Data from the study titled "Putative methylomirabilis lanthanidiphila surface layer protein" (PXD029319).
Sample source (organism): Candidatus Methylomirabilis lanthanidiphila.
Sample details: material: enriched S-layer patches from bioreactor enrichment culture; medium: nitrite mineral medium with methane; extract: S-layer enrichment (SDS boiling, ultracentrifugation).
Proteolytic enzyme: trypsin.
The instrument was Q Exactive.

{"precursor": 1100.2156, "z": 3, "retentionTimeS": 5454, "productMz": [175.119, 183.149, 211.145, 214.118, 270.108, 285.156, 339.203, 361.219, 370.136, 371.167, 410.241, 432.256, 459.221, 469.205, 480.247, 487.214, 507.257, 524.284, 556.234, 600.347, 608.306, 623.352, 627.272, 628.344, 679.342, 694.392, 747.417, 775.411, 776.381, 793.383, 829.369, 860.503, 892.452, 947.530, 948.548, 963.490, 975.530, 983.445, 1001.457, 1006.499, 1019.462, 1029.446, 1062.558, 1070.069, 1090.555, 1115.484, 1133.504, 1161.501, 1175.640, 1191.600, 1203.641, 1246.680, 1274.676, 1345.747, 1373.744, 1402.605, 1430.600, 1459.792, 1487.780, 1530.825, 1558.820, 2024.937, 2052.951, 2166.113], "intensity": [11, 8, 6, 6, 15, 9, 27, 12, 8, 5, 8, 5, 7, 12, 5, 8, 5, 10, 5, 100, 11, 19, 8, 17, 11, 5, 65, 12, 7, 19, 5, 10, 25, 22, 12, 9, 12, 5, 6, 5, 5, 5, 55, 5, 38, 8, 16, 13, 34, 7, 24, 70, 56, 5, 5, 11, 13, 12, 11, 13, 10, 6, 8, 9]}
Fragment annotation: -
Best hit: unidentified
Precursor neutral mass: 3297.625 Da